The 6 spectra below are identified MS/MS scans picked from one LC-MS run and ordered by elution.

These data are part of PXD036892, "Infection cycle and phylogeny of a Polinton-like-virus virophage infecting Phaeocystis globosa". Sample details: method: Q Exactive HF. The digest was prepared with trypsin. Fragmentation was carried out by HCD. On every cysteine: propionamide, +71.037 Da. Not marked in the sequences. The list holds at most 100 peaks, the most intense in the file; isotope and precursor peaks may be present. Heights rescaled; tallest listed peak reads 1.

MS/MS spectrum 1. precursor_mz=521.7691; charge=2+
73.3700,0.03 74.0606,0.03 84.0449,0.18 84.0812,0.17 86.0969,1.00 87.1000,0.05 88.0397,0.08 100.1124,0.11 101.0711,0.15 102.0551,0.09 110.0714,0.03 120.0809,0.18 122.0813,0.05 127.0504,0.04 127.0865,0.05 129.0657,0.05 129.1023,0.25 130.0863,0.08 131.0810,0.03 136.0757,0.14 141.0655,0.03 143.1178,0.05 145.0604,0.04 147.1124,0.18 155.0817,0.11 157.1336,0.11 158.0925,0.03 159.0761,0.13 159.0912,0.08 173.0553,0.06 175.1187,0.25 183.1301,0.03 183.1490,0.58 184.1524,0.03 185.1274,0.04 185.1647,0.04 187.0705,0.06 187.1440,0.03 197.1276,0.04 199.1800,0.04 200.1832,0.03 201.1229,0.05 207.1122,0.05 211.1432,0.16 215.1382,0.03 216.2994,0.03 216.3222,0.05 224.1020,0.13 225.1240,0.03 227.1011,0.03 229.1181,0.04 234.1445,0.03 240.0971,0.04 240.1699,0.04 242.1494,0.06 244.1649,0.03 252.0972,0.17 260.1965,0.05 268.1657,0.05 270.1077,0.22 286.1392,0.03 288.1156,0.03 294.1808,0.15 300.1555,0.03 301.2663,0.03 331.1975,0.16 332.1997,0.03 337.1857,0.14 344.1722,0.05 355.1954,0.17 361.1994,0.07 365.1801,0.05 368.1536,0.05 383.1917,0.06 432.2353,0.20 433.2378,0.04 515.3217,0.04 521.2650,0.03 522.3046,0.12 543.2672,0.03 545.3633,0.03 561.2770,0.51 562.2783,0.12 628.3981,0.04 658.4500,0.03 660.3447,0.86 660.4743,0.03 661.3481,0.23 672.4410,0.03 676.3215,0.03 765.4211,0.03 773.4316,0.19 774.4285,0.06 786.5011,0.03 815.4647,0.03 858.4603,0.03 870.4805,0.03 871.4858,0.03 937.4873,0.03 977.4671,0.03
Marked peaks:
175.1187	y1
361.1994	y2
432.2353	y3
561.2770	y4
660.3447	y5
773.4316	y6
870.4805	y7
173.0553	b2
270.1077	b3
383.1917	b4
158.0925	y1-17
344.1722	y2-17
543.2672	y4-18
252.0972	b3-18
365.1801	b4-18
88.0397	a1
145.0604	a2
355.1954	a4
127.0865	int GP-28
155.0817	int GP
183.1490	int PI-28
201.1229	int VE-28
211.1432	int PI
229.1181	int VE
268.1657	int GPI
300.1555	int VEA
84.0449	immonium E-18
86.0969	immonium L/I
102.0551	immonium E
159.0912	immonium W
87.1000	immonium L/I 13C
184.1524	int PI-28 13C
433.2378	y3 13C
562.2783	y4 13C
661.3481	y5 13C
774.4285	y6 13C
871.4858	y7 13C
Assignment: DGPIVEAWR (secure, 99%)
PTMs: none
Molecular formula: C47H71N13O14
Bond coverage: 7 of 8
From protein: Uncharacterized protein (PANT1444_LOCUS4142, A0A7S0HG40)

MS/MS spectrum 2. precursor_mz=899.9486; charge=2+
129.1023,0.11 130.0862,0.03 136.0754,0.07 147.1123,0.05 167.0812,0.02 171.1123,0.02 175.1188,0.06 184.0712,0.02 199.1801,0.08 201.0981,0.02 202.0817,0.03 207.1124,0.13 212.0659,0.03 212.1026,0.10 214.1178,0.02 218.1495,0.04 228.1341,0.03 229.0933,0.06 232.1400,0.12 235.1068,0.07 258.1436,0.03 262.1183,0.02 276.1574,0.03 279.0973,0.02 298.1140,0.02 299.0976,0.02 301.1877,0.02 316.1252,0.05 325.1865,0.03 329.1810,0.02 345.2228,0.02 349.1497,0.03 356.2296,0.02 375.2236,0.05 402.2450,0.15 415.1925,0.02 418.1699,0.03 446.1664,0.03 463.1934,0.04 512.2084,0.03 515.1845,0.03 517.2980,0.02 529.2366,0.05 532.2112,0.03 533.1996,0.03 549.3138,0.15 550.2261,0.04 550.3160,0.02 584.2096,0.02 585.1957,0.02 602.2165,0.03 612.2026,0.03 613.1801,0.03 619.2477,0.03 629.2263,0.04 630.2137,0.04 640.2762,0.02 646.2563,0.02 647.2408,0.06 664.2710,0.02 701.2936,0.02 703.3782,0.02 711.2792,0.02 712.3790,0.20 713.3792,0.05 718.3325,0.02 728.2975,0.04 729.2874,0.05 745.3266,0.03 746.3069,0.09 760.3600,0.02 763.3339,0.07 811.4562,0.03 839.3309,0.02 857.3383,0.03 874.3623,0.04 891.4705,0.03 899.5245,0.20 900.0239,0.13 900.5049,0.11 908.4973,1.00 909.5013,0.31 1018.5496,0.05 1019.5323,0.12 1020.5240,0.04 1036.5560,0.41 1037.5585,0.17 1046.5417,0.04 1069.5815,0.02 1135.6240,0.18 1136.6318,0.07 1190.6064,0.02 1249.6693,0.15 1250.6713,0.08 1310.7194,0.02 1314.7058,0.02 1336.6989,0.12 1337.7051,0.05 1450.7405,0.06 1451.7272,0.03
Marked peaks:
175.1188	y1
232.1400	y2
345.2228	y3
402.2450	y4
549.3138	y5
712.3790	y6
908.4973	y8
1036.5560	y9
1135.6240	y10
1249.6693	y11
1336.6989	y12
1450.7405	y13
235.1068	b2
349.1497	b3
463.1934	b4
550.2261	b5
664.2710	b6
763.3339	b7
891.4705	y8-17
1019.5323	y9-17
446.1664	b4-17
532.2112	b5-18
533.1996	b5-17
646.2563	b6-18
647.2408	b6-17
745.3266	b7-18
746.3069	b7-17
874.3623	b8-17
207.1124	a2
171.1123	int GI
184.0712	int NS-18
201.0981	int NN-28
202.0817	int NS
214.1178	int NV
228.1341	int VQ
229.0933	int NN
262.1183	int FN
298.1140	int NNS-18
316.1252	int NNS
325.1865	int VQP
415.1925	int NSNV
136.0754	immonium Y
550.3160	y5 13C
713.3792	y6 13C
909.5013	y8 13C
1037.5585	y9 13C
1136.6318	y10 13C
1250.6713	y11 13C
1337.7051	y12 13C
Assignment: SFNNSNVQPVYFGIGR (secure, 99%)
PTMs: none
Molecular formula: C81H119N23O24
Bond coverage: 13 of 15

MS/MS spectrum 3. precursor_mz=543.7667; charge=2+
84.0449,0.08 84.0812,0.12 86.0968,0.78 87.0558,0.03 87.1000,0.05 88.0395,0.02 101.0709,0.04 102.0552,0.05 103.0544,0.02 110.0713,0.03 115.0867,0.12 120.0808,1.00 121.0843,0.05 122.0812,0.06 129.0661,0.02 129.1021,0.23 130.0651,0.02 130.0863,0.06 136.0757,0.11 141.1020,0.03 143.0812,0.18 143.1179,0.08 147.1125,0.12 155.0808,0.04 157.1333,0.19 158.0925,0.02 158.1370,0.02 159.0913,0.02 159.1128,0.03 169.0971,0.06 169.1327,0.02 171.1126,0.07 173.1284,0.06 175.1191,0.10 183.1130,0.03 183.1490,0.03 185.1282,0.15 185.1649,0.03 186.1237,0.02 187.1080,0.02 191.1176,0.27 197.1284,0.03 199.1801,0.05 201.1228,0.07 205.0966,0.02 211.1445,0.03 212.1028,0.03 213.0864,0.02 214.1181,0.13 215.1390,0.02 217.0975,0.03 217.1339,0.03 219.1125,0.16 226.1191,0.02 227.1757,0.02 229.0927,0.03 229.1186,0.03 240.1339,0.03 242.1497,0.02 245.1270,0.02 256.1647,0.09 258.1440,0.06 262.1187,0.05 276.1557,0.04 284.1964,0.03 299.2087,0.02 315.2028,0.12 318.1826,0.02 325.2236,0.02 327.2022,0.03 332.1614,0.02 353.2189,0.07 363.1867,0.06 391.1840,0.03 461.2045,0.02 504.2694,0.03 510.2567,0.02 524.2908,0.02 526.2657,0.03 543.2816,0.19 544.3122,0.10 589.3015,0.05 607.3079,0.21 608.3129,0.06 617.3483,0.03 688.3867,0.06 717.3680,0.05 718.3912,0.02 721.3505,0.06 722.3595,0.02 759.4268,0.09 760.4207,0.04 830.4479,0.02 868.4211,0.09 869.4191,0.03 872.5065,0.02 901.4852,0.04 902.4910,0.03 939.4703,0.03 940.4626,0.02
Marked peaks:
147.1125	y1
276.1557	y2
363.1867	y3
510.2567	y4
607.3079	y5
721.3505	y6
868.4211	y7
219.1125	b2
129.1021	y1-18
130.0863	y1-17
258.1440	y2-18
589.3015	y5-18
191.1176	a2
332.1614	int PFS
461.2045	int PFSE
84.0449	immonium E-18
84.0812	immonium K-17
87.0558	immonium N
102.0552	immonium E
120.0808	immonium F
121.0843	immonium F 13C
608.3129	y5 13C
722.3595	y6 13C
869.4191	y7 13C
Assignment: FAFNPFSEK (secure, 99%)
PTMs: none
Molecular formula: C53H71N11O14
Bond coverage: 7 of 8
From protein: mannitol 2-dehydrogenase (PANT1444_LOCUS12941, A0A7S0HLT1)

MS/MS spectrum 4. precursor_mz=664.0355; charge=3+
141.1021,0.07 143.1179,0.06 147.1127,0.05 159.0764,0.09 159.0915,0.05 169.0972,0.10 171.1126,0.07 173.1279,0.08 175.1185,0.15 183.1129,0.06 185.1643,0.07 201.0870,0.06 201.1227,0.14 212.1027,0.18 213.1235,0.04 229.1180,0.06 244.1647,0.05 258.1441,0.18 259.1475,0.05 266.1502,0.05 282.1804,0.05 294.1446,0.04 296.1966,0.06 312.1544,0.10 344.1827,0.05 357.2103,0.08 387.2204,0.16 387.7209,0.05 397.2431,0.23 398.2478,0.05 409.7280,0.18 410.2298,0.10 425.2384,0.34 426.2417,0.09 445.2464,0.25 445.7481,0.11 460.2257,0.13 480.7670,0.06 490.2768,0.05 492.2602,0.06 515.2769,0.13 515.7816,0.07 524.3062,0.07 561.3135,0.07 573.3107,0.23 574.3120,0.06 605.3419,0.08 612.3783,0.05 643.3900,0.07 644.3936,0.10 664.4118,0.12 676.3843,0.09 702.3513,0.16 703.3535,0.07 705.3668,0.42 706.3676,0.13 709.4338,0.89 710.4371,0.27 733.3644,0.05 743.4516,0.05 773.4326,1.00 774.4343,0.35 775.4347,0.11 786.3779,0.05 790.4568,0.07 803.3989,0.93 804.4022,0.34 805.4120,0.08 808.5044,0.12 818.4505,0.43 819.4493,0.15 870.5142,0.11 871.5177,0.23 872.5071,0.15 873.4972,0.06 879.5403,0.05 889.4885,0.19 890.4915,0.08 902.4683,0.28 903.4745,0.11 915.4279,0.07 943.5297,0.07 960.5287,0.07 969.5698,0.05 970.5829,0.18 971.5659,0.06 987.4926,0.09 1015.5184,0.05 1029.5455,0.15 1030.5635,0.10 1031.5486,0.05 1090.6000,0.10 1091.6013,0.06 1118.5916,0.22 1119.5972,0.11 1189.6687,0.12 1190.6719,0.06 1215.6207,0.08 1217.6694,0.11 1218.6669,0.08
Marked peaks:
175.1185	y1
492.2602	y4
605.3419	y5
676.3843	y6
773.4326	y7
387.2204	y7^2
872.5071	y8
943.5297	y9
1030.5635	y10
490.2768	b4
561.3135	b5
705.3668	b7
818.4505	b8
409.7280	b8^2
889.4885	b9
445.2464	b9^2
960.5287	b10
480.7670	b10^2
1118.5916	b12
1217.6694	b13
612.3783	y6-64
709.4338	y7-64
808.5044	y8-64
879.5403	y9-64
344.1827	b7-18^2
1029.5455	b11-18
515.2769	b11-18^2
790.4568	b17-18^2
1090.6000	a12
1189.6687	a13
258.1441	int VAS
282.1804	int PAL
259.1475	int VAS 13C
387.7209	y7^2 13C
410.2298	b8^2 13C
445.7481	b9^2 13C
515.7816	b11-18^2 13C
706.3676	b7 13C
710.4371	y7-64 13C
774.4343	y7 13C
775.4347	y7 13C2
819.4493	b8 13C
890.4915	b9 13C
1091.6013	a12 13C
1119.5972	b12 13C
1190.6719	a13 13C
1218.6669	b13 13C
Assignment: RYAVASGLAASAVPALVM(ox)AR (secure, 99%)
PTMs: oxidation on M18
Molecular formula: C87H148N26O25S
Bond coverage: 13 of 19
From protein: Large ribosomal subunit protein uL4 C-terminal domain-containing protein (PANT1444_LOCUS7470, A0A7S0EDW9)

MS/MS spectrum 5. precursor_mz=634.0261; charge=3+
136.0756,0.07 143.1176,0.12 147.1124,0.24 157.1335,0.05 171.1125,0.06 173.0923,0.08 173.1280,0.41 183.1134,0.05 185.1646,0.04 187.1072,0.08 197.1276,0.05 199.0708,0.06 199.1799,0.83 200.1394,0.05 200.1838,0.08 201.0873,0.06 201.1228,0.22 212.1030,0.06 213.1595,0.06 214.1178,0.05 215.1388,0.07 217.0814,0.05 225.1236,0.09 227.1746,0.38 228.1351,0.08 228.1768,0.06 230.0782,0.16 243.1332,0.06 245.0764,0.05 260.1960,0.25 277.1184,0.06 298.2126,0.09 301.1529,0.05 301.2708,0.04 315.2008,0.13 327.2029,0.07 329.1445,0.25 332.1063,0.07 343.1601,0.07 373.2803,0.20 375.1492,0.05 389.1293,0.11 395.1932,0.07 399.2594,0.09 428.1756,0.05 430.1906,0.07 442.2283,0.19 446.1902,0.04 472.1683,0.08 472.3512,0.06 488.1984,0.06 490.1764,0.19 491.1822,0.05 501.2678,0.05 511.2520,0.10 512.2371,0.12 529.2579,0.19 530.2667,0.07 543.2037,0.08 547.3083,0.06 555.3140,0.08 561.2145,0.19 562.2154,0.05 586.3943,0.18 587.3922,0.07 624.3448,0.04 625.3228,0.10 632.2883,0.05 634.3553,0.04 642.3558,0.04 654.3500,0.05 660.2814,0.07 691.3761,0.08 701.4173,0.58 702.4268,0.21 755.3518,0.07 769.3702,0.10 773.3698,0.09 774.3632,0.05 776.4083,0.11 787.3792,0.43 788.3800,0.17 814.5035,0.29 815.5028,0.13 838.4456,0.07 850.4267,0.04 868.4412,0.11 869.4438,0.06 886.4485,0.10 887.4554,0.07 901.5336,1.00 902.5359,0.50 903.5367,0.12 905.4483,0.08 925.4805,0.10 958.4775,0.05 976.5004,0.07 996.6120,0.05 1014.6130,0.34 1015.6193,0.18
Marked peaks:
147.1124	y1
260.1960	y2
373.2803	y3
472.3512	y4
586.3943	y5
701.4173	y6
814.5035	y7
901.5336	y8
1014.6130	y9
227.1746	b2
298.2126	b3
399.2594	b4
787.3792	b8
886.4485	b9
996.6120	y9-18
654.3500	b7-18
769.3702	b8-18
868.4412	b9-18
199.1799	a2
173.0923	int AT
173.1280	int LS-28
183.1134	int LS-18
185.1646	int VL-28
199.0708	int SE-18
201.1228	int LS
213.1595	int VL
214.1178	int NV
217.0814	int SE
230.0782	int DN
245.0764	int ED
327.2029	int NVI
329.1445	int DNV
332.1063	int SED
343.1601	int IDN
375.1492	int TGSE
389.1293	int GSED
430.1906	int SIDN
442.2283	int IDNV
200.1838	a2 13C
228.1768	b2 13C
587.3922	y5 13C
702.4268	y6 13C
788.3800	b8 13C
815.5028	y7 13C
869.4438	b9-18 13C
887.4554	b9 13C
902.5359	y8 13C
903.5367	y8 13C2
1015.6193	y9 13C
Assignment: LIATGSEDVLSIDNVILK (secure, 99%)
PTMs: none
Molecular formula: C84H146N20O29
Bond coverage: 13 of 17
From protein: Small ribosomal subunit protein uS3c (rps3, A0A891ZMS3)

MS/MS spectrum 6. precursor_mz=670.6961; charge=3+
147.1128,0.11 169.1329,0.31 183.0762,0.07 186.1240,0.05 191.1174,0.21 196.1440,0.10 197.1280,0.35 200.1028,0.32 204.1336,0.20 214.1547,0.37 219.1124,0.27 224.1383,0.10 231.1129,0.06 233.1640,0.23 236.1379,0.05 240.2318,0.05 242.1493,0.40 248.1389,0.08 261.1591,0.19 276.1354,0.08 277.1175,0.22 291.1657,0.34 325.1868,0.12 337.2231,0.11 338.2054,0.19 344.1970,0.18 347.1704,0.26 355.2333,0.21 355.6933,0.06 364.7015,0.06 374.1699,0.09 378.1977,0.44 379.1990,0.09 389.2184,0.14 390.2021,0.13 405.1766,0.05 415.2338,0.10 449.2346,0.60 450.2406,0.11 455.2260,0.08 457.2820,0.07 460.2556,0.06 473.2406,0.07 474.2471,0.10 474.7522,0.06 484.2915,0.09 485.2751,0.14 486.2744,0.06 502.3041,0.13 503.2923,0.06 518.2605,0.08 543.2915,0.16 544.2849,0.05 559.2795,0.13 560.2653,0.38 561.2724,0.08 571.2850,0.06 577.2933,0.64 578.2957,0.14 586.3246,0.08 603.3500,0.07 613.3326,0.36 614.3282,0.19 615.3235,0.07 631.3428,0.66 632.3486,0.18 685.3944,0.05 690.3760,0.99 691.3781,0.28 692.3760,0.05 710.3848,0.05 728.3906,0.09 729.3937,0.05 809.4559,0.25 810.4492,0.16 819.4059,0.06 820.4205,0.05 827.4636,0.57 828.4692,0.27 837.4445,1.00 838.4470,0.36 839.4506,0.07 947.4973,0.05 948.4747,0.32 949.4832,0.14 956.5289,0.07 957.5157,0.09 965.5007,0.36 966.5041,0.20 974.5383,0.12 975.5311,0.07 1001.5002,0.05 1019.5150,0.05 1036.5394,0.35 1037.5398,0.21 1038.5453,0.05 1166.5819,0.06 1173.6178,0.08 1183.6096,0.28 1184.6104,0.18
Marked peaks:
147.1128	y1
204.1336	y2
291.1657	y3
378.1977	y4
449.2346	y5
577.2933	y6
690.3760	y7
837.4445	y8
965.5007	y9
1036.5394	y10
1183.6096	y11
242.1493	b2
355.2333	b3
502.3041	b4
631.3428	b5
728.3906	b6
827.4636	b7
974.5383	b8
1173.6178	b10
186.1240	y2-18
559.2795	y6-18
560.2653	y6-17
820.4205	y8-17
947.4973	y9-18
948.4747	y9-17
474.2471	y9-18^2
1019.5150	y10-17
1166.5819	y11-17
224.1383	b2-18
337.2231	b3-18
338.2054	b3-17
484.2915	b4-18
485.2751	b4-17
613.3326	b5-18
710.3848	b6-18
809.4559	b7-18
956.5289	b8-18
214.1547	a2
603.3500	a5
169.1329	int PV-28
191.1174	int FA-28
197.1280	int PV
200.1028	int AQ
219.1124	int FA
233.1640	int LF-28
248.1389	int QF-28
261.1591	int LF
276.1354	int QF
277.1175	int FE
344.1970	int PVF
347.1704	int FAQ
374.1699	int FEP
389.2184	int QFI
390.2021	int LFE
415.2338	int PVFA
460.2556	int AQFI
473.2406	int FEPV
543.2915	int PVFAQ
379.1990	y4 13C
450.2406	y5 13C
474.7522	y9-18^2 13C
486.2744	b4-17 13C
561.2724	y6-17 13C
578.2957	y6 13C
632.3486	b5 13C
691.3781	y7 13C
692.3760	y7 13C2
729.3937	b6 13C
828.4692	b7 13C
838.4470	y8 13C
839.4506	y8 13C2
949.4832	y9-17 13C
966.5041	y9 13C
1037.5398	y10 13C
1038.5453	y10 13C2
1184.6104	y11 13C
Assignment: QILFEPVFAQFIQASSGK (secure, 99%)
PTMs: none
Molecular formula: C95H144N22O26
Bond coverage: 16 of 17